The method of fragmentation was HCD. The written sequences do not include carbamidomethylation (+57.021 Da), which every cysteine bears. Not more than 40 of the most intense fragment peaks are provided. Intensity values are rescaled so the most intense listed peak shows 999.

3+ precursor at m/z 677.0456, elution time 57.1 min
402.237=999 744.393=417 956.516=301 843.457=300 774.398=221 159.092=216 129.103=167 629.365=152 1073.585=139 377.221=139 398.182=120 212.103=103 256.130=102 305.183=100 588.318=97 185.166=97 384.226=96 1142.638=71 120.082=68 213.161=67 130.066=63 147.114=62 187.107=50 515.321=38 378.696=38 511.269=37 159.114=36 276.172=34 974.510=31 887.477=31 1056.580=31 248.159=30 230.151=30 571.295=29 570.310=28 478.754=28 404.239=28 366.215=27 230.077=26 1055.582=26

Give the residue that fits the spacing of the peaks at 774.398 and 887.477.
gap=113.079; residue=leucine or isoleucine (L/I); residue mass=113.084

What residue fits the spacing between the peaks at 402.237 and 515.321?
The peaks are 113.084 apart, matching leucine or isoleucine (L/I) with residue mass 113.084.

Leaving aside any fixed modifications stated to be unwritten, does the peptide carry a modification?
No modifications to list.

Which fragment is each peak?
| m/z | ion |
|---|---|
| 147.114 | y1 +K |
| 248.159 | y2 +T |
| 305.183 | y3 +G |
| 402.237 | y4 +P |
| 515.321 | y5 +L |
| 629.365 | y6 +N |
| 744.393 | y7 +D |
| 843.457 | y8 +V |
| 1142.638 | y11 +SVL |
| 276.172 | b2 +KF |
| 377.221 | b3 +T |
| 588.318 | b5 +PN |
| 774.398 | b6 +W |
| 887.477 | b7 +L |
| 974.510 | b8 +S |
| 1073.585 | b9 +V |
| 129.103 | y1-H2O |
| 230.151 | y2-H2O |
| 384.226 | y4-H2O |
| 570.310 | b5-H2O |
| 571.295 | b5-NH3 |
| 378.696 | b6-H2O++ |
| 956.516 | b8-H2O |
| 478.754 | b8-H2O++ |
| 1055.582 | b9-H2O |
| 159.114 | internal-SV-CO |
| 185.166 | internal-VL-CO |
| 187.107 | internal-SV |
| 212.103 | internal-PN |
| 213.161 | internal-VL |
| 230.077 | internal-DN |
| 256.130 | internal-PGT |
| 398.182 | internal-PNW |
| 511.269 | internal-PNWL |
| 120.082 | immonium F |
| 159.092 | immonium W |
| 1056.580 | b9-H2O iso1 |

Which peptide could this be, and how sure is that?
* KFTPNWLSVLVDNLPGTK, almost certain, 99%

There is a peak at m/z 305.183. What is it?
Ion y3 is the peak at m/z 305.183: the last 3 residues (GTK), charge 1+.